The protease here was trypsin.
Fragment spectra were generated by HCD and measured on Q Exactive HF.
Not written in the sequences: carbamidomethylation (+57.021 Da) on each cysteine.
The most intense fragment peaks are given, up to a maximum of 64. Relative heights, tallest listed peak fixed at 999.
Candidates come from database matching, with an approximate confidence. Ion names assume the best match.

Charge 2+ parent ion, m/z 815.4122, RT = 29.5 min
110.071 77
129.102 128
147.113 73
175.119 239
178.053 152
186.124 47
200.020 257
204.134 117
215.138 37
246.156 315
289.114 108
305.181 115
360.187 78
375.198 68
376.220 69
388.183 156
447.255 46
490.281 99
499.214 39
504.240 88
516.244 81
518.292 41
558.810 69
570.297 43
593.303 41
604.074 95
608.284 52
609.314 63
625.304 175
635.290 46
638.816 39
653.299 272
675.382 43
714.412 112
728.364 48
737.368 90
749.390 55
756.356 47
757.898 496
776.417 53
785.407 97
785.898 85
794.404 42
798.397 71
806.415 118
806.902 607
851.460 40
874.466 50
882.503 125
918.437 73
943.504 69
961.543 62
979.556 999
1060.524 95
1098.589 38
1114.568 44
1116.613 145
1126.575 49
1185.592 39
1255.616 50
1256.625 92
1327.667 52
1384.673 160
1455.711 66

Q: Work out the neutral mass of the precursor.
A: The m/z less the proton mass (1.00728), all multiplied by 2, is 1628.810 Da.

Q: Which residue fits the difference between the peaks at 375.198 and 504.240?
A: The two peaks differ by 129.042; this matches glutamate (E), residue mass 129.043.

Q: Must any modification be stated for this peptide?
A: No.

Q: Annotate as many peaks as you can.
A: precursor-NH3++ (806.90), y(13)++ (757.90), y(2) (246.16), y(1) (175.12), b(12) (1384.67), precursor-H2O++ (806.42), y(9) (1060.52), y(4) (504.24), y(3) (375.20), b(13) (1455.71), b(6)-H2O (609.31), y(13)-NH3++ (749.39), y(7) (874.47), b(11) (1255.62), b(10) (1126.58), b(13)++ (728.36), b(7) (756.36), b(5) (570.30), a(10) (1098.59)

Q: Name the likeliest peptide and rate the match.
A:
  DANLRGEKLEEEAR [0.99]

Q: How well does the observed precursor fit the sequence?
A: Using the theoretical m/z of 815.4132, one obtains an error of -1.2 ppm.

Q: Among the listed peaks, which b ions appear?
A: b5, b7, b10, b11, b12 and b13.

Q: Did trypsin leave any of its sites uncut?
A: 2 skipped, after R5 and K8.

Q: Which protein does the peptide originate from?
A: Tropomyosin (GEV33_004513, A0A8J6HQ45), residues 31 to 44.